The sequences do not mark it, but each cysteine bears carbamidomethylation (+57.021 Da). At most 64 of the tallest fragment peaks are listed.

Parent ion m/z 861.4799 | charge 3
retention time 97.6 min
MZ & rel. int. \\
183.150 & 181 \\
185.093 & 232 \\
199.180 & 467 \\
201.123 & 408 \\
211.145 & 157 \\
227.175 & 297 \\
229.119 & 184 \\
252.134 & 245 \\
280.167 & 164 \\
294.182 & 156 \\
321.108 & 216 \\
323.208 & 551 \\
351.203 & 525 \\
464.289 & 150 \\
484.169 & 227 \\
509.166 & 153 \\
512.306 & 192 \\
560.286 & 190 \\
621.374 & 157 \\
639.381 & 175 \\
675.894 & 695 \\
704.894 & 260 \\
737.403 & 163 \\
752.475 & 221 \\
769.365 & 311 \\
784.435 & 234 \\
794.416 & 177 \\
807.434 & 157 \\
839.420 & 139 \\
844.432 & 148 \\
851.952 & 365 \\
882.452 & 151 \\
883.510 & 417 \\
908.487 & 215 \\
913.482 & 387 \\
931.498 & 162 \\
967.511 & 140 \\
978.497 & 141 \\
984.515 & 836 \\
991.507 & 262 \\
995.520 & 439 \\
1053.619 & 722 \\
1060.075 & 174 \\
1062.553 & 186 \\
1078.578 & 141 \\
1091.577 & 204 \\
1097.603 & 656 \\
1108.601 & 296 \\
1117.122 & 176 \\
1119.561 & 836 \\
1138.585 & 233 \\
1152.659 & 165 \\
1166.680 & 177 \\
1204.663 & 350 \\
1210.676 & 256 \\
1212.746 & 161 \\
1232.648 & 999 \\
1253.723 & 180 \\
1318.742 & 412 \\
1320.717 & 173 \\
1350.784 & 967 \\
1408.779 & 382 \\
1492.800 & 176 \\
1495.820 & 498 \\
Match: (+26)-AGPVLSVSHGMGIPSIGIMLHELIK
P(correct): 0.80
Observed mass: 2581.418 Da
Marked peaks:
b3	252.134
a4	323.208
b4	351.203
b5	464.289
b12^2+	560.286
y5-18	621.374
y5	639.381
y12^2+	675.894
y6	752.475
y7	883.510
b10-18	913.482
b10	931.498
y9	1053.619
y20^2+	1060.075
b11	1062.553
b12	1119.561
y10	1166.680
b13	1232.648
y11	1253.723
y12	1350.784

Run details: The analysed material came from Mus musculus. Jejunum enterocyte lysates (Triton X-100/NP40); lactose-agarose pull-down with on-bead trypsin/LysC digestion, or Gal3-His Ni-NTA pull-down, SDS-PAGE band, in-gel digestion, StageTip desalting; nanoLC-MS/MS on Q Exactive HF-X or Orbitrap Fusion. Recorded for this sample: strain: C57BL/6; material: jejunum enterocytes. Cleavage enzyme: trypsin. Fragmentation used: HCD.